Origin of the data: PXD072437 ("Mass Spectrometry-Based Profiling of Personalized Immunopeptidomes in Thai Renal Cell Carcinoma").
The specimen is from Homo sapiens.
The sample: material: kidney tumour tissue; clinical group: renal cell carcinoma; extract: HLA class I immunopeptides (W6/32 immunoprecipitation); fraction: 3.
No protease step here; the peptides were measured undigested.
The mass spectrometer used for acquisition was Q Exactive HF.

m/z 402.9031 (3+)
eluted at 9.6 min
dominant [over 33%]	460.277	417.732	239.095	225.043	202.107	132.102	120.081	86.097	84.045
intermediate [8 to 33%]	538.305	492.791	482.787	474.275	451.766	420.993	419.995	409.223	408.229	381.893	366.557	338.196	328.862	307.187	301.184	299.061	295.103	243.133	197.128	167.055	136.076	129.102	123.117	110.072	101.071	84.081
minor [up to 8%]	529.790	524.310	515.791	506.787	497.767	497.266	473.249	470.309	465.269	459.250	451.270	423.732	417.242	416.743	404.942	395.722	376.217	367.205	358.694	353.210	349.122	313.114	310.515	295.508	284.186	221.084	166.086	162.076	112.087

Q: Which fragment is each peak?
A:
ion	m/z
y1	132.10
b5(2+)	353.21
b6(2+)	417.73
b7(2+)	474.28
b8(2+)	538.31
y2-17	243.13
b6-17(2+)	409.22
b7-18(2+)	465.27
b8-17(2+)	529.79
imm E-18	84.05
imm K-17	84.08
imm L/I	86.10
imm Q	101.07
imm R-17	112.09
imm Y	136.08

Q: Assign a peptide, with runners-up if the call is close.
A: {"RRKYTELQL": 0.98}